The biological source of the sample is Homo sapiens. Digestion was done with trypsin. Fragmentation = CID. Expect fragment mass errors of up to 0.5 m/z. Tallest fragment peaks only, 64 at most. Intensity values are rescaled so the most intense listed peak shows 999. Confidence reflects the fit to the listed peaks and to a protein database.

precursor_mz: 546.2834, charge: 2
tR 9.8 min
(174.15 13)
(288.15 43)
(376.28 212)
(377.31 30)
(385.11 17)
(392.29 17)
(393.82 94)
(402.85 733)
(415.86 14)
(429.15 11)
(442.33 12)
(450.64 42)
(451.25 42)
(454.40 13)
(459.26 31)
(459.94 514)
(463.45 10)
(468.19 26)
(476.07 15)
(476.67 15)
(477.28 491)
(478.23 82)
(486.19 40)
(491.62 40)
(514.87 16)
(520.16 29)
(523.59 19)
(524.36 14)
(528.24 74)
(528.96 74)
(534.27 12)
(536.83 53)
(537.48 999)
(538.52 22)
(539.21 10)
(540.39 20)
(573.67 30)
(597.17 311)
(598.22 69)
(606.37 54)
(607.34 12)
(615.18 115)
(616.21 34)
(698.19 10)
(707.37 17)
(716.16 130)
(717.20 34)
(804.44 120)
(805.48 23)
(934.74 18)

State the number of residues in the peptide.
7 amino acid residues.

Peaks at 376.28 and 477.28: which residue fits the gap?
For a gap of 101.00, the match is threonine (T), with residue mass 101.05.

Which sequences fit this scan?
(ac)-MNPTETK(tmt)
Certainty: firm

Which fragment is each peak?
  376.28 y(1) +K(tmt)
  477.28 y(2) +T
  606.37 y(3) +E
  804.44 y(5) +PT
  402.85 y(5)++
  459.94 y(6)++ +N
  288.15 b(2) +(ac)-MN
  486.19 b(4) +PT
  615.18 b(5) +E
  716.16 b(6) +T
  459.26 y(2)-H2O
  393.82 y(5)-H2O++
  468.19 b(4)-H2O
  597.17 b(5)-H2O
  537.48 p-H2O++
  377.31 y(1) isotope
  478.23 y(2) isotope
  607.34 y(3) isotope
  616.21 b(5) isotope
  717.20 b(6) isotope
  805.48 y(5) isotope

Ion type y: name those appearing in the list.
y1, y2, y3, y5 and y6.